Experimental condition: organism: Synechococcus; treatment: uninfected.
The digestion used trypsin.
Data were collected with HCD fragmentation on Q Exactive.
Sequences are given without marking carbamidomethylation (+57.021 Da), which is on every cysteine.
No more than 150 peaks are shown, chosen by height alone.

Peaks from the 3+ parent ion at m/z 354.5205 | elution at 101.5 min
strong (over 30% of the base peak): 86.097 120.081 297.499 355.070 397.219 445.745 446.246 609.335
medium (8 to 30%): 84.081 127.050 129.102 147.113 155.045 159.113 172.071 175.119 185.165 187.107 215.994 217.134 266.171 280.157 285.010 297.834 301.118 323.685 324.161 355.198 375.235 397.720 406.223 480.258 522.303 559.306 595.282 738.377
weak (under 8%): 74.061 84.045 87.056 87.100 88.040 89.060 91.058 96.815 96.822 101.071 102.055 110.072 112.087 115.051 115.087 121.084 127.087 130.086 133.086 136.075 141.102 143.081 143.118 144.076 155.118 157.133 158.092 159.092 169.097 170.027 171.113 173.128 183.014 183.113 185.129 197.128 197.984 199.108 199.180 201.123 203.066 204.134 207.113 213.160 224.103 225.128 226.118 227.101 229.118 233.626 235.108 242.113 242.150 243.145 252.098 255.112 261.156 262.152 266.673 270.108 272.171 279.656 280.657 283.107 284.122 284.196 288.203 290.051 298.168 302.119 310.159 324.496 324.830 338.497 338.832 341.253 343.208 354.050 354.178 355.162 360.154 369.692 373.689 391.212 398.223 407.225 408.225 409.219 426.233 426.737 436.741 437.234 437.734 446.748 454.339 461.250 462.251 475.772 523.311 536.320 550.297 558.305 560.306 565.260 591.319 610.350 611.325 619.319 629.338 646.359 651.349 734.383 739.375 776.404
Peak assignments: 86.097: L/I immonium, 87.056: N immonium, 87.100: L/I immonium isotope, 88.040: D immonium, 112.087: R-NH3 immonium, 120.081: F immonium, 121.084: F immonium isotope, 144.076: a2, 155.045: b2-NH3, 158.092: y1-NH3, 172.071: b2, 175.119: y1, 252.098: b3-NH3, 266.171: y4++, 266.673: y4++ isotope, 297.499: y7+++, 297.834: y7+++ isotope, 298.168: y7+++ 2nd isotope, 323.685: y5++, 360.154: int PFD, 397.219: y6++, 397.720: y6++ isotope, 398.223: y6++ 2nd isotope, 436.741: y7-H2O++, 437.234: y7-NH3++, 437.734: y7-NH3++ isotope, 445.745: y7++, 446.246: y7++ isotope, 446.748: y7++ 2nd isotope, 629.338: y5-NH3, 646.359: y5, 776.404: y6-NH3
Peptide: GNPFDSLRR (98%)
Monoisotopic mass: 1060.5414 Da
Backbone bonds with an ion: 5 of 8